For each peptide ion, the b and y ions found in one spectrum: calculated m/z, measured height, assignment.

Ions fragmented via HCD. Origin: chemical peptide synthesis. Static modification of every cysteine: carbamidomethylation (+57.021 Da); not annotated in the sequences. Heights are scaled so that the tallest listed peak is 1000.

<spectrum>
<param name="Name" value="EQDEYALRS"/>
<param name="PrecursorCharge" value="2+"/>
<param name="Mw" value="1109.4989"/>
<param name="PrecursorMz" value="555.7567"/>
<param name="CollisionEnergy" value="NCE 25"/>
<Mz>106.050 258.108 262.151 305.171 373.135 375.235 427.206 446.272 491.235 502.178 503.235 609.336 665.241 736.278 738.378 849.362 853.405 981.464 1005.464</Mz>
<RelativeIntensity>61 180 379 10 34 428 27 979 53 27 58 1000 14 12 313 13 946 11 13</RelativeIntensity>
<ion>"y_1" "b_2" "y_2" "y_5²⁺" "b_3" "y_3" "y_7²⁺" "y_4" "y_8²⁺" "b_4" "b_8²⁺" "y_5" "b_5" "b_6" "y_6" "b_7" "y_7" "y_8" "b_8"</ion>
</spectrum>

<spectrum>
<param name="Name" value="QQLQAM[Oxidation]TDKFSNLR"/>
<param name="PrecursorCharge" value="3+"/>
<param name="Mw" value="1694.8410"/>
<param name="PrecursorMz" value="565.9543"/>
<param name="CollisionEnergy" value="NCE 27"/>
<Mz>175.119 257.124 288.203 318.677 370.208 382.724 402.246 440.238 489.278 490.762 564.279 599.798 636.346 647.808 663.827 720.369 764.441 784.398 879.468 980.516 1127.551 1198.589</Mz>
<RelativeIntensity>59 89 15 14 71 96 29 33 159 105 291 1000 213 6 594 695 65 42 36 41 8 12</RelativeIntensity>
<ion>"y_1" "b_2" "y_2" "y_5²⁺" "b_3" "y_6²⁺" "y_3" "y_7²⁺" "y_4" "y_8²⁺" "y_9²⁺" "y_10²⁺" "y_5" "b_11²⁺" "y_11²⁺" "y_12²⁺" "y_6" "y_13²⁺" "y_7" "y_8" "y_9" "y_10"</ion>
</spectrum>

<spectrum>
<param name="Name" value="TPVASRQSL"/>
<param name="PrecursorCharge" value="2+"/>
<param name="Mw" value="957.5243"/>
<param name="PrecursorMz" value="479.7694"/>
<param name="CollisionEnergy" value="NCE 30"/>
<Mz>132.102 199.108 219.134 298.176 369.213 370.706 380.719 414.222 429.246 503.294 590.326 612.346 661.363 740.405 760.431 827.437 857.484</Mz>
<RelativeIntensity>22 196 32 102 45 14 36 35 659 23 288 15 1000 10 666 18 127</RelativeIntensity>
<ion>"y_1" "b_2" "y_2" "b_3" "b_4" "b_7²⁺" "y_7²⁺" "b_8²⁺" "y_8²⁺" "y_4" "y_5" "b_6" "y_6" "b_7" "y_7" "b_8" "y_8"</ion>
</spectrum>

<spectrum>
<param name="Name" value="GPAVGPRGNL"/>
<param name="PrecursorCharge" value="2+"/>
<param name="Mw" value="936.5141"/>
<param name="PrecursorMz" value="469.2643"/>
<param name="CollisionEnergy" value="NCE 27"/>
<Mz>132.102 155.081 226.119 307.174 325.187 356.709 382.208 403.717 440.754 556.320 613.342 635.362 712.410 783.447 806.427</Mz>
<RelativeIntensity>31 192 345 7 138 23 53 17 83 214 1000 8 396 326 26</RelativeIntensity>
<ion>"y_1" "b_2" "b_3" "y_6²⁺" "b_4" "y_7²⁺" "b_5" "b_9²⁺" "y_9²⁺" "y_5" "y_6" "b_7" "y_7" "y_8" "b_9"</ion>
</spectrum>

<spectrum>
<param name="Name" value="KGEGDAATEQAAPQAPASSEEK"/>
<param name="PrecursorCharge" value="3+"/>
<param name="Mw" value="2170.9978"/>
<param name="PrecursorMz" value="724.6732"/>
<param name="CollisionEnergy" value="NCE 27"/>
<Mz>147.113 186.124 276.155 315.166 365.672 372.188 374.180 405.198 409.698 430.193 473.727 487.215 492.230 494.223 522.254 529.741 557.772 565.260 579.262 613.786 629.289 650.299 657.320 677.815 713.334 730.337 747.352 818.389 859.379 929.427 946.448 987.438 1013.453 1043.500 1058.475 1114.537 1129.512 1185.575 1425.661</Mz>
<RelativeIntensity>9 2 18 5 10 3 51 5 12 86 9 16 20 309 1000 447 88 65 22 8 91 11 4 12 47 83 306 154 89 19 42 80 4 720 101 54 329 21 10</RelativeIntensity>
<ion>"y_1" "b_2" "y_2" "b_3" "b_8²⁺" "b_4" "y_7²⁺" "y_3" "y_8²⁺" "b_9²⁺" "y_9²⁺" "b_5" "y_4" "b_10²⁺" "y_10²⁺" "b_11²⁺" "y_11²⁺" "b_12²⁺" "y_5" "b_13²⁺" "b_7" "y_6" "y_13²⁺" "b_14²⁺" "b_15²⁺" "b_8" "y_7" "y_8" "b_9" "y_19²⁺" "y_9" "b_10" "b_21²⁺" "y_10" "b_11" "y_11" "b_12" "y_12" "b_15"</ion>
</spectrum>

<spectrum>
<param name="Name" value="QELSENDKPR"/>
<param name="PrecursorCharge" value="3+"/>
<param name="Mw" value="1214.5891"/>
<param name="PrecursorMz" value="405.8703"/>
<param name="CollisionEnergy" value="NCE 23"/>
<Mz>175.119 258.108 258.150 272.172 315.172 371.193 379.693 423.209 479.751 515.294 544.273 629.337</Mz>
<RelativeIntensity>29 21 15 72 85 30 136 1000 547 23 60 29</RelativeIntensity>
<ion>"y_1" "b_2" "y_4²⁺" "y_2" "y_5²⁺" "b_3" "y_6²⁺" "y_7²⁺" "y_8²⁺" "y_4" "y_9²⁺" "y_5"</ion>
</spectrum>

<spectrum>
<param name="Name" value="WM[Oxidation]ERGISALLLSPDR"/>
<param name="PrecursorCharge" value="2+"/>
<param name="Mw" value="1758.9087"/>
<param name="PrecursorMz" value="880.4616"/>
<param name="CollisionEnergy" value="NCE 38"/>
<Mz>175.119 334.122 387.199 474.224 474.231 587.308 587.315 649.383 700.399 713.904 813.483 884.520 947.440 971.552 1060.524 1084.636 1141.658 1173.609</Mz>
<RelativeIntensity>1000 15 184 188 188 106 106 175 125 139 87 117 16 250 56 69 274 17</RelativeIntensity>
<ion>"y_1" "b_2" "y_3" "b_8²⁺" "y_4" "b_10²⁺" "y_5" "y_12²⁺" "y_6" "y_13²⁺" "y_7" "y_8" "b_8" "y_9" "b_9" "y_10" "y_11" "b_10"</ion>
</spectrum>

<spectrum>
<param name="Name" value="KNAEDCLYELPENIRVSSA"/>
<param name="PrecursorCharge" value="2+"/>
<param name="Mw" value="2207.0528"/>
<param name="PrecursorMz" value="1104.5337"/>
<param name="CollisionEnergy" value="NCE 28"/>
<Mz>243.145 314.182 443.225 519.289 558.252 632.373 718.282 746.416 831.367 875.458 923.444 972.511 972.978 994.430 1016.494 1040.486 1060.010 1085.595 1123.472 1214.638 1236.557 1377.701 1490.785</Mz>
<RelativeIntensity>53 38 74 124 260 49 50 94 161 36 81 1000 69 139 62 28 55 316 175 180 243 109 18</RelativeIntensity>
<ion>"b_2" "b_3" "b_4" "y_5" "b_5" "y_6" "b_6" "y_7" "b_7" "y_8" "b_15²⁺" "y_9" "b_16²⁺" "b_8" "b_17²⁺" "y_18²⁺" "b_18²⁺" "y_10" "b_9" "y_11" "b_10" "y_12" "y_13"</ion>
</spectrum>

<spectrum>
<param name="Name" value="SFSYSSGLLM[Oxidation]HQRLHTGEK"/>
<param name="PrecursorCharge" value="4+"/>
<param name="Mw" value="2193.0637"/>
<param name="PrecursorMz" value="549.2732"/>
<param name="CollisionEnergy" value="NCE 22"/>
<Mz>147.113 235.108 322.140 434.225 541.619 570.630 621.305 624.984 653.995 683.356 684.367 703.018 739.898 768.409 811.925 855.441 936.973</Mz>
<RelativeIntensity>32 194 34 19 15 162 16 183 1000 26 35 17 27 32 54 223 16</RelativeIntensity>
<ion>"y_1" "b_2" "b_3" "y_4" "y_14³⁺" "y_15³⁺" "b_16³⁺" "y_16³⁺" "y_17³⁺" "y_11²⁺" "y_6" "y_18³⁺" "y_12²⁺" "y_13²⁺" "y_14²⁺" "y_15²⁺" "y_16²⁺"</ion>
</spectrum>